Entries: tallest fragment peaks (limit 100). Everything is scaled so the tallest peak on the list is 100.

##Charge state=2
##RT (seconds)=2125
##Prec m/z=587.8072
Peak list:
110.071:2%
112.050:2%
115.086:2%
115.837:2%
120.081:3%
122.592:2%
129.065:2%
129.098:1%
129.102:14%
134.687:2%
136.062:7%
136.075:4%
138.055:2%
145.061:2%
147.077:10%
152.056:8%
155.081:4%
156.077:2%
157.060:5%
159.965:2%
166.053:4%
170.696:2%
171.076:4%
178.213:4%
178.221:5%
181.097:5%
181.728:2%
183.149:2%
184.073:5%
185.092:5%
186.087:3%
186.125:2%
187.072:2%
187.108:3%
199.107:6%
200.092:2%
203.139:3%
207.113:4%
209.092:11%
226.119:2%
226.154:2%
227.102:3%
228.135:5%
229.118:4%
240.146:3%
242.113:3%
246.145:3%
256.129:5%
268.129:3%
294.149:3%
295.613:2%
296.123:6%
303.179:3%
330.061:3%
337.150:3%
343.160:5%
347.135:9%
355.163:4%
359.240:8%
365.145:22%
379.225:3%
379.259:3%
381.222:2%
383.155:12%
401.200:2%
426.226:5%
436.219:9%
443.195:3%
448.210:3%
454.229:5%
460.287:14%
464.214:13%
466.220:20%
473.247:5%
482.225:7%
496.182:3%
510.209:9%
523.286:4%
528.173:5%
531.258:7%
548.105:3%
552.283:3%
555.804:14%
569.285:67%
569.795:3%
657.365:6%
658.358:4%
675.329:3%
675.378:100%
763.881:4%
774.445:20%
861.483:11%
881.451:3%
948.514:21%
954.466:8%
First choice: EPSSVSQTRIA (99%)
Mods: none | Protein's organism: Homo sapiens
Fragment annotation: 199.107 a2+, 203.139 y2+, 209.092 b2-H2O+, 227.102 b2+, 296.123 b3-H2O+, 359.240 y3+, 383.155 b4-H2O+, 460.287 y4+, 473.247 internal-SQTR, 482.225 b5-H2O+, 523.286 y10++, 657.365 y6-H2O+, 658.358 y6-NH3+, 675.378 y6+, 774.445 y7+, 861.483 y8+, 948.514 y9+, 954.466 b9-H2O+

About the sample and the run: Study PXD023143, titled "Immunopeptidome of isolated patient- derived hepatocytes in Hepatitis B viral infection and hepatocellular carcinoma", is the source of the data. Species sampled: Homo sapiens. Conditions of this sample: extract: HLA-I bound peptides (immunoprecipitation). No protease was used to prepare these peptides. Instrument used: Orbitrap Fusion Lumos. Fragmentation used: HCD.